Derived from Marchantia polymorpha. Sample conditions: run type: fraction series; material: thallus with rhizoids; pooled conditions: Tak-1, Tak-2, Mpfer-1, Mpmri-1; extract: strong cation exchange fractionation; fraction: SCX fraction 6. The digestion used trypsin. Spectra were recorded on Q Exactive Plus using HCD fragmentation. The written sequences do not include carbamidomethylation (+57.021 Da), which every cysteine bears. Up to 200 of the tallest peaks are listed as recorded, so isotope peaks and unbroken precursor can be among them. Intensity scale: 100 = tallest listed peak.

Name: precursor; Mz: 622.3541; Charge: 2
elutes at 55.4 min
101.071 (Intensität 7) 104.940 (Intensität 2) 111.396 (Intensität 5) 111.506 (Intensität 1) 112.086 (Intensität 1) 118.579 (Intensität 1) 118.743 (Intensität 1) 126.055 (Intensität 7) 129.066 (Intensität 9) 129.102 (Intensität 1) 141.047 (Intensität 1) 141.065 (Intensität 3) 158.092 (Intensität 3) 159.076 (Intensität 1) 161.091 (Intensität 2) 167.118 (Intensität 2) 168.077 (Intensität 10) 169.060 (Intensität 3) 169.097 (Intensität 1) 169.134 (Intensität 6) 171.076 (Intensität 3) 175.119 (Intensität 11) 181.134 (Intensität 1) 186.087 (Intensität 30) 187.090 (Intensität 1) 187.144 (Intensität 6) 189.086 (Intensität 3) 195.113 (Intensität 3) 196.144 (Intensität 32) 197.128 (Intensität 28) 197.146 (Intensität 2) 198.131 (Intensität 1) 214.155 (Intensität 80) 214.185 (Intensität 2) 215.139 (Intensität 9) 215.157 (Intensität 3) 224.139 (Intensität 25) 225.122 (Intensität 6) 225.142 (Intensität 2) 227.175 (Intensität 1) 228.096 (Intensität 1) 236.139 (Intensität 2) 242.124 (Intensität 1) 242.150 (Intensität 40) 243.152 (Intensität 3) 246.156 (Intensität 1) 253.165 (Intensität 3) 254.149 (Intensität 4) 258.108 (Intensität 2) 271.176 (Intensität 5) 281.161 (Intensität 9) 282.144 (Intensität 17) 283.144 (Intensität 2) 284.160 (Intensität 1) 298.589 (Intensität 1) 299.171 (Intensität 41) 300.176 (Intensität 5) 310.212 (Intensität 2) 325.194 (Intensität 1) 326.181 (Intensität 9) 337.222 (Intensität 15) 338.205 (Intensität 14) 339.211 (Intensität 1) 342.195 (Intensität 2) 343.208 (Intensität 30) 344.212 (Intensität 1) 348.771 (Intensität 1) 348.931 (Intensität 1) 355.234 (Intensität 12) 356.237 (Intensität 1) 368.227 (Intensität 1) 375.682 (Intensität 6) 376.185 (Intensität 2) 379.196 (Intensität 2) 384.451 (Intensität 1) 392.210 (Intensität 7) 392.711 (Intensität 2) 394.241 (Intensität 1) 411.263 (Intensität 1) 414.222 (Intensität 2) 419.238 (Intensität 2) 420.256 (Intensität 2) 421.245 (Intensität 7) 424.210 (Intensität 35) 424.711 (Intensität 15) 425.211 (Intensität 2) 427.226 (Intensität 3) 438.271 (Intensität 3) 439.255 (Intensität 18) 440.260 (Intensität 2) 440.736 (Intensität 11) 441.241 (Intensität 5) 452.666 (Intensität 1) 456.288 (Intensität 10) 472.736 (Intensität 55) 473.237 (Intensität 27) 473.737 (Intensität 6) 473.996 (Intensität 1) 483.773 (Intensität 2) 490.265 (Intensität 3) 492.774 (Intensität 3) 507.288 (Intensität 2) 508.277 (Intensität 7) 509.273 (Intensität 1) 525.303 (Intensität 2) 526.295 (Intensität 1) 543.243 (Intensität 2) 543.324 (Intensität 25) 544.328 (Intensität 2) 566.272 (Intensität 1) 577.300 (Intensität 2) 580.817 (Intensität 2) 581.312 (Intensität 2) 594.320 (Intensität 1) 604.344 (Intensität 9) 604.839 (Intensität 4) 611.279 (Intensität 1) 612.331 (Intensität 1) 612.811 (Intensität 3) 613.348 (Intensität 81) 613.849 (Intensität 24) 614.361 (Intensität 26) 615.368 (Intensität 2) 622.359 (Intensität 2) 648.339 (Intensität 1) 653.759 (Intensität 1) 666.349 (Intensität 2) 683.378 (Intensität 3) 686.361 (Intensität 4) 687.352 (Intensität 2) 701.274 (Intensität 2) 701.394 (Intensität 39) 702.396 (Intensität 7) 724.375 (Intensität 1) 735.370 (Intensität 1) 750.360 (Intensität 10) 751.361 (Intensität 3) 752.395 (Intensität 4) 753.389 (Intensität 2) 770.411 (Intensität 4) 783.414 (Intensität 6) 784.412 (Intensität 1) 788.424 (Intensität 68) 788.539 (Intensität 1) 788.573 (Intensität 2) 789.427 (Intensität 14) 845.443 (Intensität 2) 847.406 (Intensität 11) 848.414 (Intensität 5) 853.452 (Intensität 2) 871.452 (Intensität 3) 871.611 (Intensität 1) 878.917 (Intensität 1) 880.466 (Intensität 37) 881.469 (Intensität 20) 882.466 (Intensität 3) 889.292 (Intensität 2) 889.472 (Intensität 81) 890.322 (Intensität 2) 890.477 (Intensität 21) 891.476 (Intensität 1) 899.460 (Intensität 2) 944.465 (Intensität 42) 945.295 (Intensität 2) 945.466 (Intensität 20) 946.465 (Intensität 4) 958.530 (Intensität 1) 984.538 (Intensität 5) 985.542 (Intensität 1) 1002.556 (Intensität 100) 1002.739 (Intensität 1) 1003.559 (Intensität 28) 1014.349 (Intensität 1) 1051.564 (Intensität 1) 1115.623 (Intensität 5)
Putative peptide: QILTSSASLPAR (0.99)
PTMs: none; Chemical formula: C53H94N16O18; Monoisotopic mass: 1242.6932 Da; Precursor error: +0.4 ppm; Bonds covered: 7 of 11; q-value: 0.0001; Protein match: Uncharacterized protein (AXG93_2381s1380, A0A176VQ56); Precursor neutral mass: 1242.694 Da; Order not fixed by the main ion series: Q1-I2, T4-S6, S8-L9
Fragment matches:
y1 175.119
y2 246.156
y3 343.208
y5 543.324
y6 614.361
y9 889.472
y10 1002.556
b2 242.150
b3 355.234
y1-17 158.092
y3-17 326.181
y6-17^2 299.171
y7-18^2 342.195
y10-18 984.538
y10-18^2 492.774
b2-18 224.139
b2-17 225.122
b3-18 337.222
b3-17 338.205
b4-18 438.271
b4-17 439.255
b5-18 525.303
b6-18 612.331
b7-18 683.378
b8-18 770.411
a1 101.071
a2 214.155
p-18^2 613.348
internal-SA-18 141.065
internal-SA 159.076
internal-TS-28 161.091
internal-PA 169.097
internal-TS-18 171.076
internal-LT-28 187.144
internal-TS 189.086
internal-LT-18 197.128
internal-LT 215.139
internal-IL 227.175
R-17 immonium 112.086
internal-LT-18 13C 198.131
a2 13C 215.157
b2-18 13C 225.142
b2 13C 243.152
b3-17 13C 339.211
y3 13C 344.212
b3 13C 356.237
b4-17 13C 440.260
y5 13C 544.328
p-18^2 13C 613.849
y6 13C 615.368
y9 13C 890.477
y9 13C2 891.476
y10-18 13C 985.542
y10 13C 1003.559
Likely interfering peptide: QGIPPPSM[+15.9949]PFR, charge 2, m/z 621.82; its peaks: b2 186.087, y3 419.238, y4 566.272, y6 750.360, y7 847.406, y8 944.465